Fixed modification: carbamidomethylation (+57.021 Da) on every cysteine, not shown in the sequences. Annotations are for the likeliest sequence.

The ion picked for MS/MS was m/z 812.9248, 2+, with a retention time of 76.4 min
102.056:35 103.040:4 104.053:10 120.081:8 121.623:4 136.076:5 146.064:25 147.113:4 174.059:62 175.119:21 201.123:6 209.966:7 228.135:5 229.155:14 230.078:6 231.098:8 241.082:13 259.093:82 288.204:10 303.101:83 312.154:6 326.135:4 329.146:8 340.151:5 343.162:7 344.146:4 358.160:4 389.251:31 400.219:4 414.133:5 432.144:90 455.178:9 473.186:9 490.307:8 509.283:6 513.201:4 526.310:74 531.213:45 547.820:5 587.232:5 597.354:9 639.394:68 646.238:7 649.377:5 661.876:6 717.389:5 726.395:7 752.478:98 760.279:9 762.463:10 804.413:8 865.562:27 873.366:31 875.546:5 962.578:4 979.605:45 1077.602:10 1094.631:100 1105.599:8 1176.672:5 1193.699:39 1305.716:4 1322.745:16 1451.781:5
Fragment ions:
175.119  y1+
288.204  y2+
389.251  y3+
526.310  y4+
639.394  y5+
752.478  y6+
865.562  y7+
979.605  y8+
490.307  y8++
1094.631  y9+
547.820  y9++
1193.699  y10+
597.354  y10++
1322.745  y11+
661.876  y11++
1451.781  y12+
726.395  y12++
174.059  b1+
303.101  b2+
432.144  b3+
531.213  b4+
646.238  b5+
760.279  b6+
873.366  b7+
509.283  y4-NH3+
962.578  y8-NH3+
1077.602  y9-NH3+
1176.672  y10-NH3+
1305.716  y11-NH3+
717.389  y12-H2O++
414.133  b3-H2O+
513.201  b4-H2O+
146.064  a1+
804.413  precursor-NH3++
228.135  int NI
230.078  int DN
231.098  int EE-CO
241.082  int EE-H2O
259.093  int EE
326.135  int EVD-H2O
329.146  int VDN
340.151  int EEV-H2O
343.162  int DNI
344.146  int EVD
358.160  int EEV
473.186  int EEVD
102.056  imm. E
104.053  imm. M
Call: (ac)-MEEVDNIIIHTLR 99%
Mods: acetylation on the N-terminus; Calculated mass: 1623.8290 Da; Mass error: +3.7 ppm; Matched intensity: 92%; Source protein: Coiled-coil domain-containing protein 22 homolog (LOC116292606, A0A6P8HHD1); Position in protein: 1-13; Measured neutral mass: 1623.835 Da; Order not shown by the fragments: none

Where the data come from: The biological material was derived from Actinia fragacea. Recorded for this sample: extract: SDT buffer protein extract, trypsin digest. The proteins had been digested by trypsin. The instrument was Q Exactive HF, and the fragmentation method was HCD.